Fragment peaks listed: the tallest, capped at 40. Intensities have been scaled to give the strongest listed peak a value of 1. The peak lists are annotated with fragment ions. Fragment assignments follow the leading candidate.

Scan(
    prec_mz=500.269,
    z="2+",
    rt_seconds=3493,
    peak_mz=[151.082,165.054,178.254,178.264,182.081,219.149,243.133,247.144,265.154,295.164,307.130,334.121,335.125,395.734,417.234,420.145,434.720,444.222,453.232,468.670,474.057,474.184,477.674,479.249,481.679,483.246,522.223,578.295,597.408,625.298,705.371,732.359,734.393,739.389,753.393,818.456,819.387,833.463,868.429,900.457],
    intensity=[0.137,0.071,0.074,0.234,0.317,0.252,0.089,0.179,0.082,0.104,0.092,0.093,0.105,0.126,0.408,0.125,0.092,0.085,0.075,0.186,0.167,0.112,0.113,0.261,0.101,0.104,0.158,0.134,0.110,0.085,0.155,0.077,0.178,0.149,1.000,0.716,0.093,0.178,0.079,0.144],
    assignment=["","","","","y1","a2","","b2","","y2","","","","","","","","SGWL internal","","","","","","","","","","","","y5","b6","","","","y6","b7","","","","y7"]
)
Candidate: VFKSGWLY
Estimated confidence: 0.99
PTMs: none
Molecular formula: C51H70N10O11
Calculated monoisotopic mass: 998.5226 Da
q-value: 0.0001
Organism: Homo sapiens
Order not shown by the fragments: S4-W6

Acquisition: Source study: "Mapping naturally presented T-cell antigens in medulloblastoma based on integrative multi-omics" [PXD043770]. The sample material stems from Homo sapiens. Sample conditions: material: brain tumor tissue; clinical group: medulloblastoma; extract: HLA class I immunoprecipitation (W6/32). The peptides were measured without protease digestion. These are CID spectra acquired on Orbitrap Fusion Lumos.